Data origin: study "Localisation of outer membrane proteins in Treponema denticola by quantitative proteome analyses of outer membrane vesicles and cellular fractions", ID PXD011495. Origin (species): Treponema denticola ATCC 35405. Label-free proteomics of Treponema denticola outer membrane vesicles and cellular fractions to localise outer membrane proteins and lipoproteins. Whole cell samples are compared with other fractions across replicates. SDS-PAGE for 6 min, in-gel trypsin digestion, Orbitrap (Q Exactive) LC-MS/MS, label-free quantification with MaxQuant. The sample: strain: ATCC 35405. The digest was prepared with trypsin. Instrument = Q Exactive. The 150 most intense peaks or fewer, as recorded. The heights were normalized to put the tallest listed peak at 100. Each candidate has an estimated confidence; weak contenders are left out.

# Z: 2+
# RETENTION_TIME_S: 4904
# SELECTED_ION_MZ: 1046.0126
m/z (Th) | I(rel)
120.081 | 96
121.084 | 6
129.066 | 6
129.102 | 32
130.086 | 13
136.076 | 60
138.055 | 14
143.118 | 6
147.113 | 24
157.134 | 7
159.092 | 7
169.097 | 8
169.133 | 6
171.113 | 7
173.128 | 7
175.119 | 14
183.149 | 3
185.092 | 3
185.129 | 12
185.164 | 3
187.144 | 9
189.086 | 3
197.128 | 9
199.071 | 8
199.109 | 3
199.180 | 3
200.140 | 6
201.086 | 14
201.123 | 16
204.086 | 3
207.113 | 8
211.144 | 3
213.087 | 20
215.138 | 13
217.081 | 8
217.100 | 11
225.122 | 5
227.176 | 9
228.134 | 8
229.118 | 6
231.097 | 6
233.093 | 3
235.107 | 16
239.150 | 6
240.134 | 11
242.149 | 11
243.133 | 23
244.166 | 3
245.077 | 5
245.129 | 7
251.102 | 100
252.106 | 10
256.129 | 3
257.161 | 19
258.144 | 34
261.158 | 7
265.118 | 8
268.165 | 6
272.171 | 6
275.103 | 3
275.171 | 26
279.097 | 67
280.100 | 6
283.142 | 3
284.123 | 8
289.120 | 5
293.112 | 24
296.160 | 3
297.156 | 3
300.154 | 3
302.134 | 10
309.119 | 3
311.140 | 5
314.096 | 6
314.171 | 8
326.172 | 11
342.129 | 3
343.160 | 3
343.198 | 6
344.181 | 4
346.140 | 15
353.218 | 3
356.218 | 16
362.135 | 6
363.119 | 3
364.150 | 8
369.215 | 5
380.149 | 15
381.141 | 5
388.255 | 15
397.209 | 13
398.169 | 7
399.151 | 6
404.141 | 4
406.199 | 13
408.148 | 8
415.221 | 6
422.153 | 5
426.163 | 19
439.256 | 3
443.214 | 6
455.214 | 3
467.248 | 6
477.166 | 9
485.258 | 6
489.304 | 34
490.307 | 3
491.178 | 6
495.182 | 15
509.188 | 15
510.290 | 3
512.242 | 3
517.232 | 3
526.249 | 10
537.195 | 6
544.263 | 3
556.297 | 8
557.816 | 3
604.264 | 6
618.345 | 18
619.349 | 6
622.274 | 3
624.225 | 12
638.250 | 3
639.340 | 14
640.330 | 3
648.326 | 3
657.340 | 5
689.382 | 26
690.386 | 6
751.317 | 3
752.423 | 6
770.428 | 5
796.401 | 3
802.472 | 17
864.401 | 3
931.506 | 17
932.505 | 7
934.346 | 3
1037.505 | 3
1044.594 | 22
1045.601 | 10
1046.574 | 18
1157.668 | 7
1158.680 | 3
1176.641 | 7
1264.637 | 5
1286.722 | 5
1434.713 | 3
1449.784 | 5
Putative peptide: DYFSEYEILELAETIQK
P(correct): 99%
Close rivals: none
Formula: C96H143N19O33 | Error: +0.5 ppm | Intensity explained: 70% | Bond coverage: 13 of 16 | Taxon: Treponema denticola
Ions assigned:
immonium F: 120.081
immonium F 13C: 121.084
y1-H2O: 129.102
y1-NH3: 130.086
immonium Y: 136.076
y1: 147.113
int(LA-CO): 157.134
int(LA): 185.129
int(TI-CO): 187.144
int(SE-CO): 189.086
int(TI-H2O): 197.128
int(SE-H2O): 199.071
int(IL-CO): 199.180
int(AE): 201.086
int(FS-CO): 207.113
int(ET-H2O): 213.087
int(TI): 215.138
int(SE): 217.081
int(EI-H2O): 225.122
int(IL): 227.176
int(ET): 231.097
int(FS): 235.107
int(IQ): 242.149
int(EI): 243.133
a2: 251.102
a2 13C: 252.106
y2-H2O: 257.161
y2-NH3: 258.144
int(EY-CO): 265.118
int(EY-H2O): 275.103
y2: 275.171
b2: 279.097
b2 13C: 280.100
int(YF-CO): 283.142
int(AET-H2O): 284.123
int(EY): 293.112
int(ELA-H2O): 296.160
int(AET): 302.134
int(YF): 311.140
int(ELA): 314.171
int(ETI-H2O): 326.172
int(TIQ): 343.198
int(ETI): 344.181
int(FSE-H2O): 346.140
int(EIL): 356.218
int(FSE): 364.150
y3: 388.255
a3: 398.169
int(EYE-H2O): 404.141
int(YEI): 406.199
int(LAET): 415.221
int(EYE): 422.153
b3: 426.163
int(ELAE): 443.214
int(EILE): 485.258
y4: 489.304
y4 13C: 490.307
b4-H2O: 495.182
int(SEYE): 509.188
y5: 618.345
y5 13C: 619.349
b5-H2O: 624.225
y6: 689.382
y6 13C: 690.386
y7: 802.472
y8: 931.506
y8 13C: 932.505
b7: 934.346
prec-NH3^2: 1037.505
y10: 1157.668
y10 13C: 1158.680
y11: 1286.722
y12: 1449.784